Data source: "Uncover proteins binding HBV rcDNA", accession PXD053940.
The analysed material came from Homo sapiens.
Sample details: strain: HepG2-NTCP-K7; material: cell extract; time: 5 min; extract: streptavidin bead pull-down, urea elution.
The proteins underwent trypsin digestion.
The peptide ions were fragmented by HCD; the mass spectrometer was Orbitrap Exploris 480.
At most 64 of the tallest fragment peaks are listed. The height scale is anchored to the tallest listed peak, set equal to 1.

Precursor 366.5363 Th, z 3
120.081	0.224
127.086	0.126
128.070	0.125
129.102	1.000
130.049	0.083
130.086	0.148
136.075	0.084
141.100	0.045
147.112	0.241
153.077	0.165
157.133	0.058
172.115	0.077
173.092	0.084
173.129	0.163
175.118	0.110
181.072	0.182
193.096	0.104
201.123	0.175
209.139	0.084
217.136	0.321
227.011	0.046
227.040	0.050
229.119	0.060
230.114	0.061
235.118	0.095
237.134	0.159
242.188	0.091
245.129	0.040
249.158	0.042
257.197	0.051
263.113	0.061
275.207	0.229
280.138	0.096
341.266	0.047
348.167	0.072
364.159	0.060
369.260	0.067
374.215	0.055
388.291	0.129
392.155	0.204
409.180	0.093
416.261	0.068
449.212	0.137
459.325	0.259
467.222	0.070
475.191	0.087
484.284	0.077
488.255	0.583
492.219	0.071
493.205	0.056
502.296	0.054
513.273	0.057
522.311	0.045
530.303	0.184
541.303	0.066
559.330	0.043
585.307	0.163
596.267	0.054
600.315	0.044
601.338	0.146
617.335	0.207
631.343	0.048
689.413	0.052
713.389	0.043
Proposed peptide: [Carbamyl]-HVETEALKK - 90%
Formula: C47H80N14O16; Error: -0.5 ppm; Share of listed intensity explained: 34%
Peak annotations: 147.112 [y1] | 275.207 [y2] | 388.291 [y3] | 459.325 [y4] | 689.413 [y6] | 181.072 [b1] | 280.138 [b2] | 409.180 [b3] | 129.102 [y1-H2O] | 130.086 [y1-NH3] | 257.197 [y2-H2O] | 492.219 [b4-H2O] | 153.077 [a1]